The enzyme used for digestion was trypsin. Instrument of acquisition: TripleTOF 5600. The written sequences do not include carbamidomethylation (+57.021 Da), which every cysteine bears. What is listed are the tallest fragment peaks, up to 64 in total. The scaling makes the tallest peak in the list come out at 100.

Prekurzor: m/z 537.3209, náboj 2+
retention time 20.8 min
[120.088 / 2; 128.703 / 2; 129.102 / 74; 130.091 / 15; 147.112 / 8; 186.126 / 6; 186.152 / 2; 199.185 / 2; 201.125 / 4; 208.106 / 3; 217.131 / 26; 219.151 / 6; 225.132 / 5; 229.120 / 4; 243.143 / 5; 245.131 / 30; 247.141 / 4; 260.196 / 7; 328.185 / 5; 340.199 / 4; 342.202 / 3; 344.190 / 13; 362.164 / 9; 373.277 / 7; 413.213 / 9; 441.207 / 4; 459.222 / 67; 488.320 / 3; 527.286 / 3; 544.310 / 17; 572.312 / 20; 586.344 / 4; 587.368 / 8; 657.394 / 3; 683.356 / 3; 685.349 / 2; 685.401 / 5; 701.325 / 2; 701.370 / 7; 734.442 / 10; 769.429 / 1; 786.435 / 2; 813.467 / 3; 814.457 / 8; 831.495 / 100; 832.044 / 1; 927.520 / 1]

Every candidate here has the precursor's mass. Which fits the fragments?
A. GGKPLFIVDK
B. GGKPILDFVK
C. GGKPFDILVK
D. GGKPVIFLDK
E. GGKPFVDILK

GGKPFVDILK, option E. Count of matched b and y ions: 6 for A, 6 for B, 7 for C, 6 for D and 12 for E.

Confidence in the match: near certain, 99%
Identified fragments: 129.102 is y1-H2O+, 147.112 is y1+, 225.132 is b3-H2O+, 243.143 is b3+, 260.196 is y2+, 328.185 is VDI internal, 340.199 is b4+, 342.202 is DIL internal, 373.277 is y3+, 459.222 is PFVD internal, 586.344 is b6+, 587.368 is y5+, 683.356 is b7-H2O+, 701.370 is b7+, 734.442 is y6+, 814.457 is b8+, 831.495 is y7+, 927.520 is b9+